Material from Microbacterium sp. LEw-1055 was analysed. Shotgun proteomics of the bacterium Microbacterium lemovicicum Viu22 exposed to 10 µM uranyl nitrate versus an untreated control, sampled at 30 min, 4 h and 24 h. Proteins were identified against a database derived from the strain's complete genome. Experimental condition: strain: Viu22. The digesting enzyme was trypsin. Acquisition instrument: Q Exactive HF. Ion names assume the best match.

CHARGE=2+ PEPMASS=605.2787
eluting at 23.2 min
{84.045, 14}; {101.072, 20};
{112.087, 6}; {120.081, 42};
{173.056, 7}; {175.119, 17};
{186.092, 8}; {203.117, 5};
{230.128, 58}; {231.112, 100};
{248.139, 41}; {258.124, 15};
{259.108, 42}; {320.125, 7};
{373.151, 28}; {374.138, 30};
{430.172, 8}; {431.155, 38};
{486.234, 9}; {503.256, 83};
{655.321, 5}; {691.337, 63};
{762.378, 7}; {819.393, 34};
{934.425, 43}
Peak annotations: imm(Q-NH3) at 84.045 | a1 at 101.072 | imm(R-NH3) at 112.087 | imm(F) at 120.081 | DG internal at 173.056 | y1 at 175.119 | a2 at 248.139 | b2-H2O at 258.124 | b2-NH3 at 259.108 | FDG internal at 320.125 | b3-H2O at 373.151 | b3-NH3 at 374.138 | b4-H2O at 430.172 | b4-NH3 at 431.155 | y5-NH3 at 486.234 | y5 at 503.256 | y7 at 691.337 | y8 at 762.378 | y9 at 819.393 | y10 at 934.425
ID: QFDGASTPSGSR [0.99]
Calculated mass: 1208.5422 Da | Mass error: +0.6 ppm | Matched intensity: 76% | Bond coverage: 6 of 11 | Stretches of unproven order: Q1-F2, S6-T7, P8-S11